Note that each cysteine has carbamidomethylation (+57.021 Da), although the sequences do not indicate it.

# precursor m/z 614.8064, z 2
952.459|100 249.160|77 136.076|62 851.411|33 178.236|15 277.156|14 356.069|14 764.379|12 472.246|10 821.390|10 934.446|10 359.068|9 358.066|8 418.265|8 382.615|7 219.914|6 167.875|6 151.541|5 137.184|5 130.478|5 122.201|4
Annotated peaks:
mz,ion
418.265,y4
764.379,y8
851.411,y9
952.459,y10
277.156,b2
934.446,y10-H2O
249.160,a2
136.076,imm Y
Sequences that fit:
#1 YLTSSSGDGTLK, probability 0.90
Modifications: none
Chemical formula: C52H85N13O21
Precursor error: -0.0 ppm
Explained intensity: 75%
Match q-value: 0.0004
Protein match: tRNA (Guanine-N(7)-)-methyltransferase non-catalytic subunit wuho (LOC113500666, A0A7E5W9K8)
Location: 183-194
Organism: Trichoplusia ni
Order not shown by the fragments: Y1-L2, S5-D8, G9-K12

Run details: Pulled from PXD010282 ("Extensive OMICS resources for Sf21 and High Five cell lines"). Organisms in this study: Spodoptera frugiperda and Trichoplusia ni. Conditions of this sample: strain: High Five; material: cells; extract: tryptic peptides, high pH reversed-phase prefractionated; method: MaxQuant Andromeda peak list, HCD FTMS. Digestion protease: trypsin. Peaks come from MaxQuant's processed lists, in which most multiply charged fragments are given as 1+.